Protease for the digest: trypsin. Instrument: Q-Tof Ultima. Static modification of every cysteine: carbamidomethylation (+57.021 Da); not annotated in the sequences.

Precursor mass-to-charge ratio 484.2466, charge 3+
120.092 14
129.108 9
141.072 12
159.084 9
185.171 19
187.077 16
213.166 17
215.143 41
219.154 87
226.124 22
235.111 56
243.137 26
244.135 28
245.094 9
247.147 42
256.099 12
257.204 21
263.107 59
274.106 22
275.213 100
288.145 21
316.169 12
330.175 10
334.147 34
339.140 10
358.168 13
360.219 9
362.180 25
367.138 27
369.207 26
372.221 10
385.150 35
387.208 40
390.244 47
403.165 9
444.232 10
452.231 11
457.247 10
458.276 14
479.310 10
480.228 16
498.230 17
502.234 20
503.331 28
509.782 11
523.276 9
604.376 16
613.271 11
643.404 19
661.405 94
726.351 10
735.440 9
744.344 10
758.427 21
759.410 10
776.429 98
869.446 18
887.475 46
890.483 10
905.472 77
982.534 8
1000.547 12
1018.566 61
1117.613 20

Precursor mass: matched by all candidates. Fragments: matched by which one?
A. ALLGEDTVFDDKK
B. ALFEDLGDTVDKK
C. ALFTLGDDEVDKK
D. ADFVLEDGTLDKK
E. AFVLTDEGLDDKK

ADFVLEDGTLDKK, option D. b and y ion matches: 2 for A, 2 for B, 2 for C, 12 for D and 2 for E.

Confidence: near certain
Fragment assignments: 275.213 y_2, 390.244 y_3, 503.331 y_4, 604.376 y_5, 661.405 y_6, 776.429 y_7, 905.472 y_8, 1018.566 y_9, 509.782 y_9^2, 1117.613 y_10, 187.077 b_2, 334.147 b_3, 129.108 y_1-H2O, 257.204 y_2-H2O, 643.404 y_6-H2O, 758.427 y_7-H2O, 759.410 y_7-NH3, 887.475 y_8-H2O, 444.232 y_8-H2O^2, 1000.547 y_9-H2O, 159.084 a_2, 185.171 internal-VL-CO, 213.166 internal-VL, 215.143 internal-TL, 219.154 internal-FV-CO, 235.111 internal-DF-CO, 243.137 internal-LE, 244.135 internal-DK, 247.147 internal-FV, 256.099 internal-DGT-H2O, 263.107 internal-DF, 274.106 internal-DGT, 330.175 internal-TLD, 358.168 internal-LED, 362.180 internal-DFV, 458.276 internal-TLDK